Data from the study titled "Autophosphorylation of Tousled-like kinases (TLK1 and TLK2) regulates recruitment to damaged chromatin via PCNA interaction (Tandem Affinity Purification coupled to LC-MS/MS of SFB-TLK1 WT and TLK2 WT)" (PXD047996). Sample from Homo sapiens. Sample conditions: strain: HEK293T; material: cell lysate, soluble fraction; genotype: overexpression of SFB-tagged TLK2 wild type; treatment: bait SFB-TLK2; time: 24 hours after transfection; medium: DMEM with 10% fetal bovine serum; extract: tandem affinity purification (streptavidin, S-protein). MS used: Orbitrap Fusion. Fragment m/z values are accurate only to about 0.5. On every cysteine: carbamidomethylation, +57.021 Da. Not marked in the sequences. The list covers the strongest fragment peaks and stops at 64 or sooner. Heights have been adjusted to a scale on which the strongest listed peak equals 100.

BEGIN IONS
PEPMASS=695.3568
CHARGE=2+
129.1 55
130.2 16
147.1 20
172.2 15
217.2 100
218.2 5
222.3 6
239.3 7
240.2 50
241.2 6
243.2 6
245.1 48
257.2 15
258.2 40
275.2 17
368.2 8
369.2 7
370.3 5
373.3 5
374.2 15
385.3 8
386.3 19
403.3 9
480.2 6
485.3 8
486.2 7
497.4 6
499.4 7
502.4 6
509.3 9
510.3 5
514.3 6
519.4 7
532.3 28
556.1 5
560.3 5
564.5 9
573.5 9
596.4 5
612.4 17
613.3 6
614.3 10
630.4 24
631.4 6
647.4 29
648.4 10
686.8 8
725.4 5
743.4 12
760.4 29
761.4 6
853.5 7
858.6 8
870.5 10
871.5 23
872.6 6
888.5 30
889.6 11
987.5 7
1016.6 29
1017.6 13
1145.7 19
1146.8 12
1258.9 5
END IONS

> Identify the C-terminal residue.
That is lysine (K).

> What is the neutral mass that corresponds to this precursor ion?
1388.699 Da [(m/z − 1.00728) × 2].

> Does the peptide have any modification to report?
No modification to report.

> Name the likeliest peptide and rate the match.
CDNEEIQKILK
How sure: fairly confident
Alternatives: KQQDQLTERDK with an M+1 precursor [doubtful]
The fragments do not clearly separate these candidates.

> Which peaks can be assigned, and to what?
147.1: y1 +K | 519.4: b4 | 509.3: b8++ | 129.1: y1-H2O | 243.2: y2-NH3 | 725.4: y6-NH3 | 853.5: y7-H2O | 258.2: b2-H2O | 502.4: b4-NH3 | 630.4: b5-H2O | 743.4: b6-H2O | 871.5: b7-H2O or y7

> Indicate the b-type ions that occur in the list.
b4 and b8.